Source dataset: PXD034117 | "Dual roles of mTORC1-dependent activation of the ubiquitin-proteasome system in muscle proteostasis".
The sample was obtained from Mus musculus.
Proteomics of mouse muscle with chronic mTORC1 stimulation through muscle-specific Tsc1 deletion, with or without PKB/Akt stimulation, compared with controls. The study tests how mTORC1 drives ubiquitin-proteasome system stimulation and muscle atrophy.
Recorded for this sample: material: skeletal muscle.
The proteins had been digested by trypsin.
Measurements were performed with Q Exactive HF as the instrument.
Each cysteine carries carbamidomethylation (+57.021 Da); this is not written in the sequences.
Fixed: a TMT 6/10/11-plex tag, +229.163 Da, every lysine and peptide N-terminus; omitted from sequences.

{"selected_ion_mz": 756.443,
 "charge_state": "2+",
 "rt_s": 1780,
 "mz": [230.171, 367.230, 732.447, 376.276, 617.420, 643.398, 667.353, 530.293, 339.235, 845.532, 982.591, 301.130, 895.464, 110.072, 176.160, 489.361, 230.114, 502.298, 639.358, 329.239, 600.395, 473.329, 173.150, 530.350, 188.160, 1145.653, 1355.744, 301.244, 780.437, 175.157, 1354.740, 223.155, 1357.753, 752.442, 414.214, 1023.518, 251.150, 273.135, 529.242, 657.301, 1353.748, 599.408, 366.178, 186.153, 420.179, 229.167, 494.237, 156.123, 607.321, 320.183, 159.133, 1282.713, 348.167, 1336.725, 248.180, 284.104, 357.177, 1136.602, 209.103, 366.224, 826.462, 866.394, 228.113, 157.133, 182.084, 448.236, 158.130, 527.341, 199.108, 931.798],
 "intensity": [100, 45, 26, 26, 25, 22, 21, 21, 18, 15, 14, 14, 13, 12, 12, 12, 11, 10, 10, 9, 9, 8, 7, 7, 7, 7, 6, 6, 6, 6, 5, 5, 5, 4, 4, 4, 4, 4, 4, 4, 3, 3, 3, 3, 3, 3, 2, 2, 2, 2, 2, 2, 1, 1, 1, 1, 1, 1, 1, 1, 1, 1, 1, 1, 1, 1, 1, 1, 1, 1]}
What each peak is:
y1 376.28
y2 489.36
y3 617.42
y4 732.45
y5 845.53
y6 982.59
y7 1145.65
b1 367.23
b2 530.29
b3 667.35
b4 780.44
b5 895.46
b5++ 448.24
b6 1023.52
b7 1136.60
y3-H2O 599.41
y3-NH3 600.40
a1 339.24
a2 502.30
a3 639.36
a4 752.44
internal HI-CO 223.16
internal HI 251.15
internal YH-CO 273.14
internal YH 301.13
internal IDQ 357.18
internal HID 366.18
internal YHI 414.21
internal HIDQ 494.24
internal YHID 529.24
H immonium 110.07
whole tag 230.17
Shortlist:
1) HYHIDQLK | confident, 99%
PTMs: only the fixed ones; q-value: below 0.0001; Protein match: Obscurin (Obscn, A2AAJ9); Organism: Mus musculus; Order not fixed by the main ion series: none